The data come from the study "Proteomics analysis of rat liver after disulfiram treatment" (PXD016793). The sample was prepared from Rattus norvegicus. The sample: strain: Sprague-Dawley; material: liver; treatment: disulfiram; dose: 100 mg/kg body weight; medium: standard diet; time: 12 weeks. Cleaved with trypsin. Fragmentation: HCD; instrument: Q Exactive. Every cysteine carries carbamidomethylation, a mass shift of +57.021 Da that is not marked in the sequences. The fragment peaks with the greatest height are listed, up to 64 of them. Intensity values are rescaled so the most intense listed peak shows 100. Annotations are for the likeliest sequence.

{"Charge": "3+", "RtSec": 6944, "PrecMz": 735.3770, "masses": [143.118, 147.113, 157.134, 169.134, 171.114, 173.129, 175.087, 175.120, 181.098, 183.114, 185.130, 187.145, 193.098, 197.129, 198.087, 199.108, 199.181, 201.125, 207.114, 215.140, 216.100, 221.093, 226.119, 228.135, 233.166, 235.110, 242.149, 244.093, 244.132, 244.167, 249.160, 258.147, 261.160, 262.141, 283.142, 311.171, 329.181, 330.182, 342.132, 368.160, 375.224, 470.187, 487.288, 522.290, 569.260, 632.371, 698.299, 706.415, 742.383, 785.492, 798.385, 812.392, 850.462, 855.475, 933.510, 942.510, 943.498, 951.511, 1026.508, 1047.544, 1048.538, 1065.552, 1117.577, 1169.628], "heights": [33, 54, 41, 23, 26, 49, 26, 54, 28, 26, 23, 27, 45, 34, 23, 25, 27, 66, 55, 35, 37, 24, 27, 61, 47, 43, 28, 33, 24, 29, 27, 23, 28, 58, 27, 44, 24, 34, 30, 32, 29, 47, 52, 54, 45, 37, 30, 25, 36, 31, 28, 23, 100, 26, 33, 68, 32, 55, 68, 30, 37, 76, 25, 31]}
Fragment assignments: 147.113 -> y1 | 173.129 -> a2 | 183.114 -> b2-H2O | 198.087 -> internal-GSA-H2O | 201.125 -> b2 | 216.100 -> internal-GSA | 244.132 -> y2-H2O | 262.141 -> y2 | 311.171 -> b3-H2O | 329.181 -> b3 | 342.132 -> internal-PED | 375.224 -> y3 | 470.187 -> internal-QPED | 522.290 -> y4 | 569.260 -> internal-PEDQV | 698.299 -> internal-PEDQVE | 706.415 -> y6 | 850.462 -> y8 | 933.510 -> y9-H2O | 951.511 -> y9 | 1047.544 -> y10-H2O | 1048.538 -> y10-NH3 | 1065.552 -> y10
Best match: LSQPEDQVEINTGSALFIDK [near certain, 99%]
Mods: none
Calculated mass: 2203.1008 Da
Share of listed intensity explained: 41%
Bond coverage: 10 of 19
Source protein: Serine protease inhibitor A3L (Serpina3l, P05544)
Species: Rattus norvegicus
Order not shown by the fragments: L1-S2, P4-I10, G13-S14, A15-L16
Likely interfering peptide: TAQNLSIFLGSYR, charge 2, m/z 735.39; its peaks: 175.120 -> y1 | 742.383 -> y6 | 855.475 -> y7 | 942.510 -> y8 | 1169.628 -> y10